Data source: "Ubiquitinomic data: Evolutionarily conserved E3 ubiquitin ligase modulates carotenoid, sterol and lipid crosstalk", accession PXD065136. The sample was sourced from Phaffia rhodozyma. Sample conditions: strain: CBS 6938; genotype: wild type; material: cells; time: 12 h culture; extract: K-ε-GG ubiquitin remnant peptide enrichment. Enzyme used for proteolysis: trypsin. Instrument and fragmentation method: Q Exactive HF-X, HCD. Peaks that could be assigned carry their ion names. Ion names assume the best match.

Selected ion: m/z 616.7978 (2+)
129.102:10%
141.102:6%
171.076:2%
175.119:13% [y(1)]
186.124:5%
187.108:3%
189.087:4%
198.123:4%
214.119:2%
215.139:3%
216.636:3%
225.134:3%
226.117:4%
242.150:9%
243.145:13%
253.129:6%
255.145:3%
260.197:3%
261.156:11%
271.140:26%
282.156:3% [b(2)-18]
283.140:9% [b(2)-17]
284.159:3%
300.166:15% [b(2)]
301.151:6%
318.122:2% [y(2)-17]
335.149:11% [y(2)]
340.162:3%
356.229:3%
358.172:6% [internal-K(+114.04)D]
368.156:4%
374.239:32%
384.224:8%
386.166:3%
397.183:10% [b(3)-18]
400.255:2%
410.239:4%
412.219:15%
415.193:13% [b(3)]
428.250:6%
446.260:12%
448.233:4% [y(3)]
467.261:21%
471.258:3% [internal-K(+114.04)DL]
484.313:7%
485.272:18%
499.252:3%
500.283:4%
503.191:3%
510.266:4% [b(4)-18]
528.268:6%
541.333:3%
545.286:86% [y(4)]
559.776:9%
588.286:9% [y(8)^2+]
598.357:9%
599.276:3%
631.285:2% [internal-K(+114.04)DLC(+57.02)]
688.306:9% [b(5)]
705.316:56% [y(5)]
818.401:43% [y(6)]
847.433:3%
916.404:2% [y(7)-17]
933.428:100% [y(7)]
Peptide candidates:
1. GK(+114.04)DLC(+57.02)PLC(+57.02)R (99%)
PTMs: a diglycine remnant of ubiquitin on K2, carbamidomethylation on C5 and carbamidomethylation on C8 | Formula: C49H85N17O16S2 | Theoretical neutral mass: 1231.5802 Da | Share of listed intensity explained: 56% | Backbone bonds with an ion: 8 of 8 | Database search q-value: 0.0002 | Protein match: Ring finger protein (A0A0F7SJC1) | Taxon: Phaffia rhodozyma | Neutral mass: 1231.581 Da | Residues whose order the peaks leave open: none